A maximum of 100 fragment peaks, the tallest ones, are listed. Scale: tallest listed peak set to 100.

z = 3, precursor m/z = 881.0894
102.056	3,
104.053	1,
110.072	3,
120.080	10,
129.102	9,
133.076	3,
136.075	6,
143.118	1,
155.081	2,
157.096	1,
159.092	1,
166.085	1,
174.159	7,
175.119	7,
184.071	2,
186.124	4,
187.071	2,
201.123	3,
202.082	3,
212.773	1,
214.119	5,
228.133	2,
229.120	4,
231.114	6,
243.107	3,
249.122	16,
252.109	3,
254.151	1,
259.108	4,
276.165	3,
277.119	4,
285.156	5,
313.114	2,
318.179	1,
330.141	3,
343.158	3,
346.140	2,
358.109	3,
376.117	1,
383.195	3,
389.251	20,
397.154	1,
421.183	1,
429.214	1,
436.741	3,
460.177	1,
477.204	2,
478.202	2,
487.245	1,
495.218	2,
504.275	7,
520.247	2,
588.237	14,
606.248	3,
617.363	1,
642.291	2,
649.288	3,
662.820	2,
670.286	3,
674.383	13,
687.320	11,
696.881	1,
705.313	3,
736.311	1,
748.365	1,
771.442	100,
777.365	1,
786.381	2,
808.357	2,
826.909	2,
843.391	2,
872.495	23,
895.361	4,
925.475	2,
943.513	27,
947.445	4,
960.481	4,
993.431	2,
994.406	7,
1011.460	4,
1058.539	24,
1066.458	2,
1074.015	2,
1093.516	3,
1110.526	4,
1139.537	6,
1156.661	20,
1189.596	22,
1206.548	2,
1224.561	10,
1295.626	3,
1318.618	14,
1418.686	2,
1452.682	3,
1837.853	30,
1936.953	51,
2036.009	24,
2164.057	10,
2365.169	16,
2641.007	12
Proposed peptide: not identified
Measured neutral mass: 2640.246 Da

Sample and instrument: Proteins were proteolysed with trypsin. The measurements were made on Q Exactive.